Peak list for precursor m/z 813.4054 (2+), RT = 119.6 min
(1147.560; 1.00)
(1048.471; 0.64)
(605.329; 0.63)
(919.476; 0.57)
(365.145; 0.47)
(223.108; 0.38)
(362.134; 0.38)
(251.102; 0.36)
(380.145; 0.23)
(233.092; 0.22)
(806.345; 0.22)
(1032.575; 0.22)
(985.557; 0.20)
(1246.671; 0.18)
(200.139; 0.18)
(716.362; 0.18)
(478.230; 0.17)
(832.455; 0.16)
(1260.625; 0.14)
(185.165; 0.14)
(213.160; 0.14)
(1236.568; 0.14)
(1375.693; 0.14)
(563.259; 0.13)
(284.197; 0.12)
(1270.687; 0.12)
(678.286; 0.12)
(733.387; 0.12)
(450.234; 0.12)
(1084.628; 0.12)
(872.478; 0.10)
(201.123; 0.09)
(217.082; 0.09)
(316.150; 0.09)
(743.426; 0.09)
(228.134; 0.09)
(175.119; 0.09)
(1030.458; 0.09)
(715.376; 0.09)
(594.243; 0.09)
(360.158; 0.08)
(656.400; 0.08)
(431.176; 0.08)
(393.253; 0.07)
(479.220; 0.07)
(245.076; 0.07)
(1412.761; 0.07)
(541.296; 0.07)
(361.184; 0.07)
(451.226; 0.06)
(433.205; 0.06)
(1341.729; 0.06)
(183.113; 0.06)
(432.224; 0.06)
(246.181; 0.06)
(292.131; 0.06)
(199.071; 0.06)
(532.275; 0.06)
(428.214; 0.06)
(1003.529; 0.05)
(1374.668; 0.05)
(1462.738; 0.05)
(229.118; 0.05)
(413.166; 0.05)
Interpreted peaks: int LS-H2O (183.113) | int SE-H2O (199.071) | int VQ-CO (200.139) | int LS (201.123) | int SE (217.082) | a2 (223.108) | int VQ (228.134) | int EV (229.118) | b2-H2O (233.092) | y2 (246.181) | b2 (251.102) | int SEV (316.150) | int PDF (360.158) | b3-H2O (362.134) | b3 (380.145) | y3 (393.253) | int SEVD (431.176) | b4 (479.220) | b5 (594.243) | y5 (605.329) | y6-H2O (715.376) | y6-NH3 (716.362) | y6 (733.387) | y7 (832.455) | y8 (919.476) | y9 (1032.575) | y11 (1246.671) | y12 (1375.693) | y13 (1462.738)
ID: YSEVDLSVQPDFVK
Est. probability: 99%
Mods: none
Theoretical neutral mass: 1624.7985 Da
Precursor error: -1.4 ppm
Explained intensity: 49%
Bond coverage: 11 of 13
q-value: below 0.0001
Source protein: Acetolactate synthase (ilvB, O66759)
Residues: 496-509
Organism: Aquifex aeolicus

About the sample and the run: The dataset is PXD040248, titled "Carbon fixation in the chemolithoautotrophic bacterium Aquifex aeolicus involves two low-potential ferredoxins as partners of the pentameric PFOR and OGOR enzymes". Taxonomy: Aquifex aeolicus. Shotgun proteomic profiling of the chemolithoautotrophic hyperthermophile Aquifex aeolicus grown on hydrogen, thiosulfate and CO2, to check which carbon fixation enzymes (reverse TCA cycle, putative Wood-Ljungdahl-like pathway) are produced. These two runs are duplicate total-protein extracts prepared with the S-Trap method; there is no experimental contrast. Experimental condition: strain: VF5; material: cells; medium: SME mineral medium with thiosulfate under H2/CO2; time: late exponential phase; extract: total protein extract (5% SDS), S-Trap digestion. Digestion: trypsin. For these measurements the instrument was Q Exactive and fragmentation was done by HCD.